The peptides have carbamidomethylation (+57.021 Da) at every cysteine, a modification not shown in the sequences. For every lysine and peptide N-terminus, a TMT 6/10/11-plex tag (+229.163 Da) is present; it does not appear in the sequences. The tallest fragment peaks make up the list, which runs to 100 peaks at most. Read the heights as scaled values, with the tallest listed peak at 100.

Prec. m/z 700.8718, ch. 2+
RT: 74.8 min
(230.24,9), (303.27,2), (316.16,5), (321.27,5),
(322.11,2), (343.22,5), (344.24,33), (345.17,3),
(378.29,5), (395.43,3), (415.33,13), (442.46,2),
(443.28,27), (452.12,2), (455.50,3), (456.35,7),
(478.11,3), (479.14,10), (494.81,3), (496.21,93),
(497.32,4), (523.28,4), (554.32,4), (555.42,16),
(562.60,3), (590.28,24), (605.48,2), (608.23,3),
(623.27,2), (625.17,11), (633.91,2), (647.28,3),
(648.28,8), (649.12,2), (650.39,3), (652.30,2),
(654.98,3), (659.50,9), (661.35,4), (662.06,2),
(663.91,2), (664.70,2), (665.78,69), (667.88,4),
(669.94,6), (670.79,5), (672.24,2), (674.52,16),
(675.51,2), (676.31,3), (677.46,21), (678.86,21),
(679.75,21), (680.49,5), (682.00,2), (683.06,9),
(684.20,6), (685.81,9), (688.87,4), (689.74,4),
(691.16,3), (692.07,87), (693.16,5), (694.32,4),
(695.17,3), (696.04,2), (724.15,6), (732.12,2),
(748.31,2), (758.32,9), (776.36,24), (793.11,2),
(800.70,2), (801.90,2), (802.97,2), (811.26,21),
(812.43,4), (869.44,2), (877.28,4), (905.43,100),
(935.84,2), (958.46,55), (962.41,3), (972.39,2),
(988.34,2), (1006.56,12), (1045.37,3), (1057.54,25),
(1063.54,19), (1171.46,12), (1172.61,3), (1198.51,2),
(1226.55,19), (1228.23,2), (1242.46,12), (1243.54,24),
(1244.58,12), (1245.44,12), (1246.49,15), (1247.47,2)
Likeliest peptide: NVFSVETGYR - 0.99
Modifications: only the fixed ones
Theoretical neutral mass: 1399.7299 Da
Share of listed intensity explained: 57%
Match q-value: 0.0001
Protein: Polyglutamylase complex subunit TTLL1 (Ttll1, Q91V51)
Residues: 46-55
Taxon: Mus musculus
Observed mass: 1399.729 Da
Marked peaks:
ion	m/z
a1	316.16
b1	344.24
a2	415.33
b2	443.28
y4-17	479.14
y4	496.21
y4 iso1	497.32
b3	590.28
y5-17	608.23
y5	625.17
b4-18	659.50
b4	677.46
p-18(2+)	692.07
b5	776.36
y7	811.26
y7 iso1	812.43
b6	905.43
y8	958.46
b7	1006.56
y9	1057.54
b8	1063.54
b9	1226.55

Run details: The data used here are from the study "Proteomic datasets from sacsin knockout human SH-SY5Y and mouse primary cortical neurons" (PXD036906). The sample is from Mus musculus. enzyme=trypsin. Fragmentation used: CID. Low-resolution MS/MS; allow 0.5 m/z on fragment masses.